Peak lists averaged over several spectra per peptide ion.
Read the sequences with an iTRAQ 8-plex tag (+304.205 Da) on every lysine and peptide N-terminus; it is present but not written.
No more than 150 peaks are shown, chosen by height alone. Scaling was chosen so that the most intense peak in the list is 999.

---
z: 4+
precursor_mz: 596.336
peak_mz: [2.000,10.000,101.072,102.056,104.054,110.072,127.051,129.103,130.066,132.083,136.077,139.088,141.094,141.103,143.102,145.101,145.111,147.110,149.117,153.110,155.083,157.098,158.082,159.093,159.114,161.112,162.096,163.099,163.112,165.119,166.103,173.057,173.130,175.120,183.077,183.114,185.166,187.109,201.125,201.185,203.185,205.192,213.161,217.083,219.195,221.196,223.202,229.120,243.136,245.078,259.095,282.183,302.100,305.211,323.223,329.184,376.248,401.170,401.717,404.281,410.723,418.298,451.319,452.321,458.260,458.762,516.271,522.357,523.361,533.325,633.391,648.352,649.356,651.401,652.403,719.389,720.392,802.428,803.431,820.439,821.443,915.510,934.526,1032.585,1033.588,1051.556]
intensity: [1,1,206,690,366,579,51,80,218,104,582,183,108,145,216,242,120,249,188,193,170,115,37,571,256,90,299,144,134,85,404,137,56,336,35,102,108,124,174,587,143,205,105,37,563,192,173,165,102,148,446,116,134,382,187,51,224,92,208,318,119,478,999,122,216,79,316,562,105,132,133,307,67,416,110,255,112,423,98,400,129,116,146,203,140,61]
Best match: VEDATLVLSVGDEVEAK - 99%
Mods: only the fixed ones | Formula: C90[13C]14H176N24[15N]2O36 | Cleavages seen: 10 of 16 | Protein: Small ribosomal subunit protein bS1 (rpsA, P0AG67) | Location: 488-504 | Protein's organism: Escherichia coli | Residues the ladder does not order: L6-V7, L8-V10, G11-V14
Assigned peaks: immonium E = 102.056; int GDE = 302.100; tag ion = 305.211; int VGDE = 401.170; b1 = 404.281; y1 = 451.319; y1 iso1 = 452.321; y2 = 522.357; y2 iso1 = 523.361; b2 = 533.325; y3-H2O = 633.391; b3 = 648.352; b3 iso1 = 649.356; y3 = 651.401; y3 iso1 = 652.403; b4 = 719.389; b4 iso1 = 720.392; b5-H2O = 802.428; b5-H2O iso1 = 803.431; b5 = 820.439; b5 iso1 = 821.443; b6-H2O = 915.510; b7 = 1032.585; b7 iso1 = 1033.588; y7 = 1051.556

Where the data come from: The sample material stems from Escherichia coli. For these spectra the fragmentation method was HCD.